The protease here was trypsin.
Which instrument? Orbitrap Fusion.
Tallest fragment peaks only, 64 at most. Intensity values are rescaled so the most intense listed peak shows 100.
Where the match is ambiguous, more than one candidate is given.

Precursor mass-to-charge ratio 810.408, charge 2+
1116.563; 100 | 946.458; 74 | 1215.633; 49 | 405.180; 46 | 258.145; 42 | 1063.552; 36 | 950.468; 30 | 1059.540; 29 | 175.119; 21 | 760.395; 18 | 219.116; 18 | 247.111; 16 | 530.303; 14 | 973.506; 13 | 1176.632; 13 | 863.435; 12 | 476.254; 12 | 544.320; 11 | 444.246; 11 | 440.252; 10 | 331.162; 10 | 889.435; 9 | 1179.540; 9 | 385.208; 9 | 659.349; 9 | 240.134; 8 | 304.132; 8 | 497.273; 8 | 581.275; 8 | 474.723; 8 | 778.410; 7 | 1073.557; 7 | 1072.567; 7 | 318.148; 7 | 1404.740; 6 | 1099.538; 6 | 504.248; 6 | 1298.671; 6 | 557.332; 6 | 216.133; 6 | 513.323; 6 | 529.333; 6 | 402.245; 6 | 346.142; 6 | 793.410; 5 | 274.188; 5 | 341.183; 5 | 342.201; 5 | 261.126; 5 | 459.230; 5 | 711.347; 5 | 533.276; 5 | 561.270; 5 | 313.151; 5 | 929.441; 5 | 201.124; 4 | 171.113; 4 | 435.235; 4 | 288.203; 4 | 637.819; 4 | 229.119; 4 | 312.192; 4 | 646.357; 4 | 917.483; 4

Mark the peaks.
int GI at 171.113, y1 at 175.119, int M(+15.99)V-28 at 219.116, b3-18 at 240.134, int M(+15.99)V at 247.111, b3 at 258.145, int IM(+15.99) at 261.126, y2 at 274.188, int M(+15.99)VG at 304.132, int GIM(+15.99) at 318.148, b4-64 at 341.183, y3 at 402.245, b4 at 405.180, b5-64 at 440.252, a5 at 476.254, b6-64 at 497.273, b5 at 504.248, y4 at 530.303, a6 at 533.276, b6 at 561.270, y5 at 659.349, y6 at 760.395, precursor-64^2 at 778.410, y7 at 889.435, y8 at 946.458, y9 at 1059.540, y10-17 at 1099.538, y10 at 1116.563, y11 at 1215.633, y12-64 at 1298.671

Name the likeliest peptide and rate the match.
SGIM(+15.99)VGLGETEQQVR [99%]

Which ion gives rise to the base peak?
The signal at m/z 1116.563 corresponds to y10, namely the last 10 residues (GLGETEQQVR), charge 1+.

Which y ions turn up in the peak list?
y1, y2, y3, y4, y5, y6, y7, y8, y9, y10 and y11.

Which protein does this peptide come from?
Lipoyl synthase (lipA, Q5LRM3, Ruegeria pomeroyi), residues 219 to 233.